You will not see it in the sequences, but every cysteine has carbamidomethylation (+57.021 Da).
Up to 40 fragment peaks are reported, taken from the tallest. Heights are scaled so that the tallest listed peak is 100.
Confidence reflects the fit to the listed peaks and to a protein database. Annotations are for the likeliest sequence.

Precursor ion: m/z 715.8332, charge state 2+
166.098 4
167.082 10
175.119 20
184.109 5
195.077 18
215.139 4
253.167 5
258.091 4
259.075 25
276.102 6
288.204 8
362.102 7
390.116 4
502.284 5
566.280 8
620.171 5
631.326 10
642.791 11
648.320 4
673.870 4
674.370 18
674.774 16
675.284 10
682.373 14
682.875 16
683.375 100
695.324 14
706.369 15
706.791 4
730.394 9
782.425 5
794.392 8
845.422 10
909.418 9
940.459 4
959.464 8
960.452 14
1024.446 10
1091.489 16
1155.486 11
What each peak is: y1 (175.119), y2 (288.204), y5 (648.320), y8 (959.464), a2 (215.139)
Likeliest peptide: IEDNPDVNMDLR
Estimated confidence: 0.90
Close rivals: -
Modifications: none | Theoretical neutral mass: 1429.6507 Da | Error: +0.8 ppm | Matched intensity: 9% | Protein: Uncharacterized protein (A0A8R1WMI8) | Protein positions: 59-70 | Neutral mass: 1429.652 Da | Order taken from the database: I1-N4, P5-V7, N8-D10
Likely also present: QM[Oxidation]MDDVEMM[Oxidation]IR (2+, m/z 715.79): b2 (276.102), y4 (566.280), y5 (695.324), y6 (794.392), y7 (909.418), y8 (1024.446), y9 (1155.486)

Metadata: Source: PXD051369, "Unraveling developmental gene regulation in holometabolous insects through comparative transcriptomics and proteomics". Species: Bombyx mori. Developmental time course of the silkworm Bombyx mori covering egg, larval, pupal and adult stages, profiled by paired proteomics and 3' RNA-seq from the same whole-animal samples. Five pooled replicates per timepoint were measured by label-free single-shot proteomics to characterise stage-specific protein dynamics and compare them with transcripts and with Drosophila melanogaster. Sample details: material: whole animal; time: pupa, day 3 post-pupation; stage: pupa. Enzyme used for proteolysis: trypsin. The measurements used Orbitrap Exploris 480 as the mass spectrometer and HCD for fragmentation.